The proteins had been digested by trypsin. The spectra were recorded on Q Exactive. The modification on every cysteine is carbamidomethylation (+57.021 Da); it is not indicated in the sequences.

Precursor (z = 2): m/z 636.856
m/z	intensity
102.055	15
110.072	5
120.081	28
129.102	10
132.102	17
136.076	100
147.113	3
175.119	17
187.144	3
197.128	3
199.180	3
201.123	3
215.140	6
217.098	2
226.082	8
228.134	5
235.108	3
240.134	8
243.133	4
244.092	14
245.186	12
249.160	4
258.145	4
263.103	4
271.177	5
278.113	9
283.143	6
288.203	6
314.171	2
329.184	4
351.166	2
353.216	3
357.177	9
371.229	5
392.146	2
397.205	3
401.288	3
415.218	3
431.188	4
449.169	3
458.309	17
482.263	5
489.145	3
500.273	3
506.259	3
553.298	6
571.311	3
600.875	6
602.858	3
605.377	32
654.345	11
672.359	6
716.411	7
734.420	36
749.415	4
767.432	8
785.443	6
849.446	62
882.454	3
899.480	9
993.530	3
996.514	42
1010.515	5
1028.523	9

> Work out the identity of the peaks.
a1 102.055 | y1 132.102 | b2-H2O 240.134 | y2 245.186 | b2 258.145 | LEA internal 314.171 | TIN internal 329.184 | b3-H2O 353.216 | INE internal 357.177 | b3 371.229 | LEAT internal 415.218 | b4-H2O 482.263 | b4 500.273 | b9-NH3^2 506.259 | b5-H2O 553.298 | b5 571.311 | b6-H2O 654.345 | b6 672.359 | b7-H2O 767.432 | b7 785.443 | b8-NH3 882.454 | b8 899.480 | b9-H2O 1010.515 | b9 1028.523

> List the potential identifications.
EKLEATINELI
Confidence: 0.99
Likely co-fragmented peptide: GGYFDEFGIIR/2 at m/z 637.31, with y1 175.119 | b3 278.113 | y2 288.203 | y3 401.288 | y4 458.309 | y5 605.377 | y6 734.420 | y7 849.446 | y8 996.514